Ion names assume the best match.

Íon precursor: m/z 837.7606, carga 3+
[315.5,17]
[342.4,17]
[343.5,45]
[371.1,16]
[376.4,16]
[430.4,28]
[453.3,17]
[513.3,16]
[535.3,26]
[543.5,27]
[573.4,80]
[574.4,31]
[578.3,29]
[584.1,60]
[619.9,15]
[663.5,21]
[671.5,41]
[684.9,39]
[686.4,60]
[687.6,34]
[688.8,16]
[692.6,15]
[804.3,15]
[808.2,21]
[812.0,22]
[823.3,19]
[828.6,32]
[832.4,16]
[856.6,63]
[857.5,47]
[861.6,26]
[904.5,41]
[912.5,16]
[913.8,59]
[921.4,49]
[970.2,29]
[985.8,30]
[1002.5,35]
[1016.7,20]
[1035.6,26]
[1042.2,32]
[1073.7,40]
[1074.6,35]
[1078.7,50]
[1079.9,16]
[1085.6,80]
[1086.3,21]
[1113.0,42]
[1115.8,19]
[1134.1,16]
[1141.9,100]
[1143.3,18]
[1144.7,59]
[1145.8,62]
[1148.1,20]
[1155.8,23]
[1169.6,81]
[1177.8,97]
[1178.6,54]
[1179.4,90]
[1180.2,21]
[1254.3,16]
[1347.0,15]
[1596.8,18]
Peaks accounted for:
b2 430.4
b3 543.5
y5 573.4
y5 isotope 574.4
b4 671.5
y6 686.4
y6 isotope 687.6
b13(2+) 828.6
y8 856.6
b15-18(2+) 904.5
b15(2+) 913.8
y17(2+) 921.4
b16(2+) 970.2
b7 1002.5
y9 1016.7
y10 1073.7
b19(2+) 1113.0
b8 1115.8
y11 1144.7
Best candidate: [+229.1629]-LSLQNC[+57.0215]GLTEAGC[+57.0215]GILPGMLR with a sodium ion in place of a proton (+21.982 Da); the site is not settled
Reliability: 90%
Protein: Ribonuclease inhibitor (Rnh1, Q91VI7); Position in protein: 85-105; Organism: Mus musculus; Measured neutral mass: 2510.260 Da

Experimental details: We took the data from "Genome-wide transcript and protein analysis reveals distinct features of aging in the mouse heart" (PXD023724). This one is from Mus musculus. Cross-sectional aging study of hearts from genetically diverse Diversity Outbred mice at 6, 12 and 18 months of age, combining transcriptome and TMT proteome data to find age-related changes and genetic loci modulating them. Ten mice of mixed age and sex were labelled per TMT 10-plex batch, and each batch was fractionated. Conditions of this sample: strain: Diversity Outbred; material: heart; mixed in run: 10 mice of ages 6, 12 and 18 months, both sexes. The protease here was trypsin. Note that the data were acquired on Orbitrap Fusion with CID fragmentation. Expect fragment mass errors of up to 0.5 m/z.